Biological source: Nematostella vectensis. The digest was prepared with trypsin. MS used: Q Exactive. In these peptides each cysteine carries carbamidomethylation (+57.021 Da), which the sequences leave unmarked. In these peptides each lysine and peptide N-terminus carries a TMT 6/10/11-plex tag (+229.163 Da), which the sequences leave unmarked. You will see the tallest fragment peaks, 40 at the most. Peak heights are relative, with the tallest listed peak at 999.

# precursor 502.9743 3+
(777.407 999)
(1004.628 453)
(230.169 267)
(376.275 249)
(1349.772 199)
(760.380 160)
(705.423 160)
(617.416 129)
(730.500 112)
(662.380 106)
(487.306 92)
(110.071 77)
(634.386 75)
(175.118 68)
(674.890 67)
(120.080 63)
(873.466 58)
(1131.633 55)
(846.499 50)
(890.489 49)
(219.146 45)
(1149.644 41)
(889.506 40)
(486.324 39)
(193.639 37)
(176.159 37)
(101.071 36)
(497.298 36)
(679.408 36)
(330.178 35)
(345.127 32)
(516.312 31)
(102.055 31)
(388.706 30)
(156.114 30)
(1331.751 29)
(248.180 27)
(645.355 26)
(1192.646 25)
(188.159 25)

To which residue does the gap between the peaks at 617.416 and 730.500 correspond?
Taking the difference yields 113.084, in agreement with leucine or isoleucine (L/I), residue mass 113.084.

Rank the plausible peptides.
RFEDILQK
Est. probability: 0.99
Alternatives: nothing close

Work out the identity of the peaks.
101.071 imm(Q), 102.055 imm(E), 120.080 imm(F), 193.639 b1^2, 230.169 whole tag, 376.275 y1, 486.324 y2-H2O, 487.306 y2-NH3, 497.298 precursor-NH3^3, 516.312 b2-NH3, 617.416 y3, 634.386 a3, 645.355 b3-NH3, 662.380 b3, 730.500 y4, 760.380 b4-NH3, 777.407 b4, 873.466 b5-NH3, 890.489 b5, 1131.633 b7

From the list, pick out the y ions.
y1, y3 and y4.

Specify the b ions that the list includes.
b1, b3, b4, b5 and b7.

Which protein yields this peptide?
Transport and Golgi organization protein 2 homolog (NEMVEDRAFT_v1g243974, A7SAI6), residues 176 to 183.